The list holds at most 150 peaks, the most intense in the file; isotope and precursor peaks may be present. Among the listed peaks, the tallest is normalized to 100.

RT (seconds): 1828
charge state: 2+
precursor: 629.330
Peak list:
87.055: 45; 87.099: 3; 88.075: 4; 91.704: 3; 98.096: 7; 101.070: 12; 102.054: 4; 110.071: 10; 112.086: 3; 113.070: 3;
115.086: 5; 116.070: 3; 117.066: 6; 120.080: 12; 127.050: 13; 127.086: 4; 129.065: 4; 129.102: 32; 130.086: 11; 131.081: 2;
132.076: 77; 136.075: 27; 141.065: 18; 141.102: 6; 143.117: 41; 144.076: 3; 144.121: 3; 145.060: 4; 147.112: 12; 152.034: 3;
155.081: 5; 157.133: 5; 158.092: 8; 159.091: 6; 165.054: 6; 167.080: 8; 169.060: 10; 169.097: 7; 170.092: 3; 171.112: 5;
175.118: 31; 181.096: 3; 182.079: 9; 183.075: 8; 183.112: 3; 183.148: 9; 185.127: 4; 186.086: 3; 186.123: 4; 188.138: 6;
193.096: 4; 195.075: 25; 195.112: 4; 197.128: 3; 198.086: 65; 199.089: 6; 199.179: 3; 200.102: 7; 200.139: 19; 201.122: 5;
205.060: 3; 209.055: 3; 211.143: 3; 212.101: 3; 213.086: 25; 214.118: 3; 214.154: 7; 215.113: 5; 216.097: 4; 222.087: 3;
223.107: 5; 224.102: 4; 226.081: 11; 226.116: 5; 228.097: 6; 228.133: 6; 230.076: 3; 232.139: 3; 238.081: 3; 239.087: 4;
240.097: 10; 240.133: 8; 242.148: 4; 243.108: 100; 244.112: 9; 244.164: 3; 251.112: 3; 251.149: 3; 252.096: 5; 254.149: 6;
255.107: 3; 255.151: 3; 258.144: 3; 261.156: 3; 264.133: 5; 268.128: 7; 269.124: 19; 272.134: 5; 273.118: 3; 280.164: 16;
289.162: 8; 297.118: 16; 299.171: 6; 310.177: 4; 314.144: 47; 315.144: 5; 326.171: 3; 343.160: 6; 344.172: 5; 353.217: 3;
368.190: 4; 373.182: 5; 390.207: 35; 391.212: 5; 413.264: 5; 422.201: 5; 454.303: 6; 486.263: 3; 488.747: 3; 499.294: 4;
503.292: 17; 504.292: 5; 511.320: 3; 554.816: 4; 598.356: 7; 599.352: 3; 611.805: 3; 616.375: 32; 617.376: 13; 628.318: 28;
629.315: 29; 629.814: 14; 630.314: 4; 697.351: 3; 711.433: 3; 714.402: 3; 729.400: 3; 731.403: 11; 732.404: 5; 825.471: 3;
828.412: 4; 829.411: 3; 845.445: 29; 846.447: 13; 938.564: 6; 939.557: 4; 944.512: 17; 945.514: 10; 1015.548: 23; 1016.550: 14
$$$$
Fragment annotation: 87.055 (a1), 101.070 (imm. Q), 112.086 (imm. R-17), 158.092 (y1-17), 175.118 (y1), 215.113 (a2), 226.081 (b2-17), 243.108 (b2), 244.112 (b2 iso1), 272.134 (y2-17), 289.162 (y2), 297.118 (b3-17), 299.171 (internal QAV), 314.144 (b3), 315.144 (b3 iso1), 343.160 (internal NDL), 373.182 (y3-17), 390.207 (y3), 391.212 (y3 iso1), 486.263 (y4-17), 503.292 (y4), 504.292 (y4 iso1), 616.375 (y5), 617.376 (y5 iso1), 731.403 (y6), 732.404 (y6 iso1), 828.412 (y7-17), 829.411 (y7-17 iso1), 845.445 (y7), 846.447 (y7 iso1), 944.512 (y8), 945.514 (y8 iso1), 1015.548 (y9), 1016.550 (y9 iso1)
ID: [Carbamidomethyl]-GQAVNDLITNR
Probability: 70%

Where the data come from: Digestion was done with trypsin. Fragmentation technique: HCD.